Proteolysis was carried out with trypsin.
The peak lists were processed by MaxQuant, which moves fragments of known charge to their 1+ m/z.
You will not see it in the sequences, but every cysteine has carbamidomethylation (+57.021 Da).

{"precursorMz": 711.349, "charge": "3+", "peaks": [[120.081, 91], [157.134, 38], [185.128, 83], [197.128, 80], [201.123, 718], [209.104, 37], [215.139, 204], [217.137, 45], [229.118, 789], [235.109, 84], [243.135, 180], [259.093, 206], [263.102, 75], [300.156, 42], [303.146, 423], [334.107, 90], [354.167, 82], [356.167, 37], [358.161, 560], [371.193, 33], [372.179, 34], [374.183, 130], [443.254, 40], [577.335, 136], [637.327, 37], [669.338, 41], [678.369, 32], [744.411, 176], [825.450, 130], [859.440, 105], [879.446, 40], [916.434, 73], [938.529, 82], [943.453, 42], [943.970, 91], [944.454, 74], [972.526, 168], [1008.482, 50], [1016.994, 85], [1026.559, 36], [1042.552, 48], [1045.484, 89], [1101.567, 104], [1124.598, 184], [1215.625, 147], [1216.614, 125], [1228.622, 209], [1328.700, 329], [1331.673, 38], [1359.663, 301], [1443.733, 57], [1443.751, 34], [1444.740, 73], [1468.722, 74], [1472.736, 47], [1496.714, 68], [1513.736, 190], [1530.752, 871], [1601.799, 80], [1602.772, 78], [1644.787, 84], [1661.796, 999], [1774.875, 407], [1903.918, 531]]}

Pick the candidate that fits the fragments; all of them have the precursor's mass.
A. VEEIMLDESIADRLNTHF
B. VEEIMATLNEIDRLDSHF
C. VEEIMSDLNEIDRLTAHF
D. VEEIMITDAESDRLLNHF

Candidate C: VEEIMSDLNEIDRLTAHF. Matched ions (b and y): 8 for A, 8 for B, 16 for C and 9 for D.

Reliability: 99%
Peak assignments: 120.081 immonium F | 197.128 int(LT-H2O) | 201.123 a(2) | 209.104 int(AH) | 215.139 int(LT) | 229.118 b(2) | 243.135 int(EI) | 259.093 int(EE) | 303.146 y(2) | 334.107 int(MSD) | 354.167 int(EEI-H2O) | 358.161 b(3) | 372.179 int(EEI) | 374.183 y(3) | 744.411 y(6) | 859.440 y(7) | 943.453 y(16)-H2O++ | 972.526 y(8) | 1008.482 y(17)-NH3++ | 1016.994 y(17)++ | 1101.567 y(9) | 1215.625 y(10) | 1328.700 y(11) | 1443.733 y(12) | 1444.740 y(12) iso1 | 1513.736 y(13)-NH3 | 1530.752 y(13) | 1644.787 y(14)-NH3 | 1661.796 y(14) | 1774.875 y(15) | 1903.918 y(16)